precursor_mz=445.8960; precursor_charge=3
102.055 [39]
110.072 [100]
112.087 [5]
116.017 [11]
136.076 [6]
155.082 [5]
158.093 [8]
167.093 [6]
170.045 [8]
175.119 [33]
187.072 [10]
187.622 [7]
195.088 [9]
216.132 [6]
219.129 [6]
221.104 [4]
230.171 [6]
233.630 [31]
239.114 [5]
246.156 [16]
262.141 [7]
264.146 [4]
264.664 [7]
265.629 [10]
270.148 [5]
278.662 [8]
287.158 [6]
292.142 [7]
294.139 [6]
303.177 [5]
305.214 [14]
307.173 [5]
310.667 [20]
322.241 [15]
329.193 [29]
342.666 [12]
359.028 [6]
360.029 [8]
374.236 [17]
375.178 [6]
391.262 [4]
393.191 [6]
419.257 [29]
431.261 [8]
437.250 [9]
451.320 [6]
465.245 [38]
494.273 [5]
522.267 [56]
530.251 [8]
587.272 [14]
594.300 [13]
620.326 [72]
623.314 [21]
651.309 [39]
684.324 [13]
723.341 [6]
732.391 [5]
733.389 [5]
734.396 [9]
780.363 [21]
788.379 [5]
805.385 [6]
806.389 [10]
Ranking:
  [+304.2071]-NHGEYQQR - near certain
PTMs: a TMTpro tag on the N-terminus
Precursor mass error: +0.7 ppm
Intensity explained: 32%
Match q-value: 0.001
Residues the ladder does not order: Y5-Q6
Annotated peaks: 175.119 y1 | 303.177 y2 | 594.300 y4 | 723.341 y5 | 780.363 y6 | 419.257 b1 | 278.662 b2++ | 307.173 b3++ | 158.093 y1-NH3 | 270.148 b2-NH3++ | 391.262 a1 | 102.055 imm. E | 110.072 imm. H | 112.087 imm. R-NH3 | 136.076 imm. Y | 305.214 tag ion

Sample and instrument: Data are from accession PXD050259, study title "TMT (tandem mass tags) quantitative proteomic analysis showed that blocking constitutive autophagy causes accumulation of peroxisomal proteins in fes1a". Source species: Arabidopsis thaliana. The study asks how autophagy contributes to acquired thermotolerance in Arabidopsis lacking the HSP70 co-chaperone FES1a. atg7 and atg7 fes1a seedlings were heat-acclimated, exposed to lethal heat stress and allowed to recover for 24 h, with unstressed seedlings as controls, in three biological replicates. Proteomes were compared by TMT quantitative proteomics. Sample conditions: material: seedlings; medium: MS solid medium. Proteins were subjected to digestion with trypsin. Instrument: Q Exactive HF, HCD.